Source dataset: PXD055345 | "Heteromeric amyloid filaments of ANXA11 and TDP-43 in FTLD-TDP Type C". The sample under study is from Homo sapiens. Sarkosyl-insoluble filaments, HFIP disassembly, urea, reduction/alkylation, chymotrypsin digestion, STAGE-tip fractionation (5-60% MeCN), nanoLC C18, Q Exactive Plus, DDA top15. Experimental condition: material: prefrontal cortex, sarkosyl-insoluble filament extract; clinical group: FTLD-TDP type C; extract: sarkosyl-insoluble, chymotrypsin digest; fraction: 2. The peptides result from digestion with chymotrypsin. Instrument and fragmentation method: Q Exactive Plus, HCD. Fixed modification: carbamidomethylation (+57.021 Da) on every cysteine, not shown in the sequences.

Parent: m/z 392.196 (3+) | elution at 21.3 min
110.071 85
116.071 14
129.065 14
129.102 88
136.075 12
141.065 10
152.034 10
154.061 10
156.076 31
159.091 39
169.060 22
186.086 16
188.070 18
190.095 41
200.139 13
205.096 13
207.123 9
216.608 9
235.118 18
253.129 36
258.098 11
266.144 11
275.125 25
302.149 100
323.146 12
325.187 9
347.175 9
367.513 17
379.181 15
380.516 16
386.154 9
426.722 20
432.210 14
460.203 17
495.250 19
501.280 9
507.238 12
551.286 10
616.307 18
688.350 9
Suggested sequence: GQHHVDAKPW, secure
Modifications: none | Chemical formula: C53H75N17O14 | Theoretical neutral mass: 1173.5679 Da | Intensity explained: 49% | Bond coverage: 7 of 9 | Protein: Major facilitator superfamily domain-containing protein 4A (MFSD4A, Q8N468) | Protein positions: 192-201 | Taxon: Homo sapiens | Order not fixed by the main ion series: G1-Q2, A7-K8
Marked peaks: 110.071 H immonium, 159.091 W immonium, 169.060 b2-17, 186.086 b2, 200.139 int AK, 205.096 y1, 275.125 int HH, 302.149 y2, 323.146 b3, 426.722 y7^2, 432.210 a4, 460.203 b4, 495.250 y8^2, 501.280 y4, 616.307 y5